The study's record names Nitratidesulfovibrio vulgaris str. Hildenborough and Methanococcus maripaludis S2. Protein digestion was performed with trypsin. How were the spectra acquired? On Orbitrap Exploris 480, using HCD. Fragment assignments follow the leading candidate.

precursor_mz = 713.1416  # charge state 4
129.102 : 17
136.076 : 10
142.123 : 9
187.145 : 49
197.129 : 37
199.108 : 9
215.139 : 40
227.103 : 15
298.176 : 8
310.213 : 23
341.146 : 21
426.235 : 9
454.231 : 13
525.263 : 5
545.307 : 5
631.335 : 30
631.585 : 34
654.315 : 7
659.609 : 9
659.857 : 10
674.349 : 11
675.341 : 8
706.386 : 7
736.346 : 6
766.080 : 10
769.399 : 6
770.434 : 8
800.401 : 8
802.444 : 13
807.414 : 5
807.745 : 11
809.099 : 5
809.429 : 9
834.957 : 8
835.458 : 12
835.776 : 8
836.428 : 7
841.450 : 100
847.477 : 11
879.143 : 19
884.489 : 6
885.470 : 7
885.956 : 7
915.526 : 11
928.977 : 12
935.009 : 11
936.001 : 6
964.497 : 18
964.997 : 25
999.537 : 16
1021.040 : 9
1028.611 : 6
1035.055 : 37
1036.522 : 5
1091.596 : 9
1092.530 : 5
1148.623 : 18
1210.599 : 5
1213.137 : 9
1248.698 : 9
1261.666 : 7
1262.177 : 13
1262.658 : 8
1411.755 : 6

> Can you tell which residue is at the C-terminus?
Lysine, i.e. K.

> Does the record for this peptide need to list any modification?
No reportable modification.

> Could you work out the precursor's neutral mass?
(m/z − 1.00728) × 4 = 2848.537 Da.

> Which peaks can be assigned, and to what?
545.307 [y5+] | 674.349 [y6+] | 802.444 [y7+] | 915.526 [y8+] | 1028.611 [y9+] | 1248.698 [y11+] | 1411.755 [y12+] | 706.386 [y12++] | 770.434 [y13++] | 834.957 [y14++] | 884.489 [y15++] | 935.009 [y16++] | 999.537 [y17++] | 1035.055 [y18++] | 1091.596 [y19++] | 1148.623 [y20++] | 766.080 [y20+++] | 1213.137 [y21++] | 809.099 [y21+++] | 1261.666 [y22++] | 841.450 [y22+++] | 631.335 [y22++++] | 879.143 [y23+++] | 659.609 [y23++++] | 215.139 [b2+] | 129.102 [y1-H2O+] | 197.129 [b2-H2O+] | 310.213 [b3-H2O+] | 835.458 [b8-NH3+] | 964.497 [b9-NH3+] | 187.145 [a2+] | 199.108 [int PE-CO] | 227.103 [int PE] | 341.146 [int PEN] | 454.231 [int LPEN] | 654.315 [int PENIAE] | 136.076 [imm(Y)] | 631.585 [y22++++ isotope] | 659.857 [y23++++ isotope] | 809.429 [y21+++ isotope] | 1262.177 [y22++ isotope]

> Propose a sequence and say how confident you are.
ITLPENIAETVEKYGYIIKEQGNVK
Estimated probability: 99%
Competing matches: none